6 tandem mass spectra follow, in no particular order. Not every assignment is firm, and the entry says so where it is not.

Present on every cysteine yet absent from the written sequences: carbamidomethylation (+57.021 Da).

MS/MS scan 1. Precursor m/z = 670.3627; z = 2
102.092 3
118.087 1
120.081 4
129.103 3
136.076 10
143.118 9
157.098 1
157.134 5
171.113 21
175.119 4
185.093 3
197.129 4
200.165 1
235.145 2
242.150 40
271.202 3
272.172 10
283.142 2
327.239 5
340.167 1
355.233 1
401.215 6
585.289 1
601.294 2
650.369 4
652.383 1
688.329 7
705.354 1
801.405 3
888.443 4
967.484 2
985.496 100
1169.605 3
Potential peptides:
* AVAIPSISAEPER [0.98]
Mass error: -2.6 ppm
Measured neutral mass: 1338.711 Da
Peak annotations: 143.12 a2, 157.10 internal PS-CO, 171.11 b2, 175.12 y1, 185.09 internal PS, 242.15 b3, 327.24 a4, 355.23 b4, 401.22 y3, 585.29 internal PSISAE, 601.29 y5, 688.33 y6, 801.41 y7, 888.44 y8, 967.48 y9-H2O, 985.50 y9

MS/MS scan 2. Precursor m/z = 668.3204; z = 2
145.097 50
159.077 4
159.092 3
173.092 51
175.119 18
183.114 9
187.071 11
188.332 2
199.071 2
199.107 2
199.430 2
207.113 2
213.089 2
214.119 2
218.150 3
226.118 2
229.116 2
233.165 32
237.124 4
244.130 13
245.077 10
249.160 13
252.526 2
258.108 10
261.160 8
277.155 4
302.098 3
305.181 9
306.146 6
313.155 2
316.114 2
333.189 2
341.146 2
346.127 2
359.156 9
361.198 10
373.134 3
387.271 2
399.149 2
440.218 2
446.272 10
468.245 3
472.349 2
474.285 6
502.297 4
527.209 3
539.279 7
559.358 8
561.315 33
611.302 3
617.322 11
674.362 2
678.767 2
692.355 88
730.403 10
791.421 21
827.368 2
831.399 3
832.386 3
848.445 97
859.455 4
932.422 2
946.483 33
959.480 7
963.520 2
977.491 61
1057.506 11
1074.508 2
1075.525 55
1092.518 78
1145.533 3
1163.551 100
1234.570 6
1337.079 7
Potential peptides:
* TAADEGVMSLWR [0.99]
Mass error: -2.0 ppm
Measured neutral mass: 1334.626 Da
Peak annotations: 145.10 a2, 159.08 internal AD-CO, 159.09 W immonium, 173.09 b2, 175.12 y1, 187.07 internal AD, 226.12 b3-H2O, 244.13 b3, 245.08 internal DE, 258.11 internal AAD, 302.10 internal DEG, 316.11 internal ADE, 341.15 b4-H2O, 359.16 b4, 361.20 y2, 373.13 internal ADEG, 474.29 y3, 527.21 b6-H2O, 561.32 y4, 692.36 y5, 791.42 y6, 848.45 y7, 959.48 y8-H2O, 977.49 y8, 1074.51 y9-H2O, 1092.52 y9, 1145.53 y10-H2O, 1163.55 y10

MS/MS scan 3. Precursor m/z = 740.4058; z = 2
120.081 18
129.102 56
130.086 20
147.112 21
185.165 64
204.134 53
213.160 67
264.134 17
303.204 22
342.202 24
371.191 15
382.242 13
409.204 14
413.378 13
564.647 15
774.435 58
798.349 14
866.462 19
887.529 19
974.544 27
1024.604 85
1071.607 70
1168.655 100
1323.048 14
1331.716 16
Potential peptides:
* [-17.0265]-QSLPPSLTIQEVGK [0.99]
Mass error: -0.7 ppm
Measured neutral mass: 1478.797 Da
Peak annotations: 129.10 y1-H2O, 130.09 y1-NH3, 147.11 y1, 204.13 y2, 303.20 y3, 371.19 internal IQE, 409.20 b4, 774.44 y7, 887.53 y8, 974.54 y9, 1071.61 y10, 1168.66 y11

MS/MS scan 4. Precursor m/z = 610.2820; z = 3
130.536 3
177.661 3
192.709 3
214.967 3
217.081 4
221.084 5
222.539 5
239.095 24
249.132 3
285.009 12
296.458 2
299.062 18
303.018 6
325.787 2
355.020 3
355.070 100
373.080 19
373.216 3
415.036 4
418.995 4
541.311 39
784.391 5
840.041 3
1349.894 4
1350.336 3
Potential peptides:
* TDTAGSPSQEAGADPAPTR [0.60]
Measured neutral mass: 1827.824 Da
Peak annotations: 217.08 b2, 373.22 y3, 541.31 y5, 784.39 y8

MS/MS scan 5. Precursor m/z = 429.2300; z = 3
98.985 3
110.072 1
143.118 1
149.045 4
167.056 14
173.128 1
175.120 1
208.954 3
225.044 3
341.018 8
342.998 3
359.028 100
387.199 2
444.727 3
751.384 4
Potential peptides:
* VAGAVHGGLHPDR [0.90]
Mass error: -0.4 ppm
Measured neutral mass: 1284.668 Da
Peak annotations: 110.07 H immonium, 143.12 a2, 175.12 y1, 387.20 y3, 444.73 y8^2, 751.38 y7

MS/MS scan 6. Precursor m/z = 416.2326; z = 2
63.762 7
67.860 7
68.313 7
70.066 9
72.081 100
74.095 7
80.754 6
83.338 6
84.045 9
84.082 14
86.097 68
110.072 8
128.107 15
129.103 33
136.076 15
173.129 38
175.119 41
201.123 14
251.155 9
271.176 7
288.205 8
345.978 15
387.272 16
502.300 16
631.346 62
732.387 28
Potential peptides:
* VTEDVLR [0.99]
Mass error: +1.0 ppm
Measured neutral mass: 830.451 Da
Peak annotations: 72.08 V immonium, 84.05 E-H2O immonium, 86.10 L/I immonium, 173.13 a2, 175.12 y1, 201.12 b2, 271.18 y2-NH3, 288.21 y2, 387.27 y3, 502.30 y4, 631.35 y5, 732.39 y6

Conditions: The sample analysed here came from Verticillium dahliae JR2. Mycelium grown 72 h in potato dextrose medium; lysate GFP-Trap pull-down, glycine elution, chloroform-methanol precipitation, RapiGest, trypsin digestion, StageTip cleanup; nanoLC on PepMap C18 50 cm column, Q Exactive HF, HCD, label-free quantification. The enzyme used for digestion was trypsin. Recorded on Q Exactive HF. Multiply charged fragments may be listed at their singly charged m/z, since the data were charge-deconvoluted.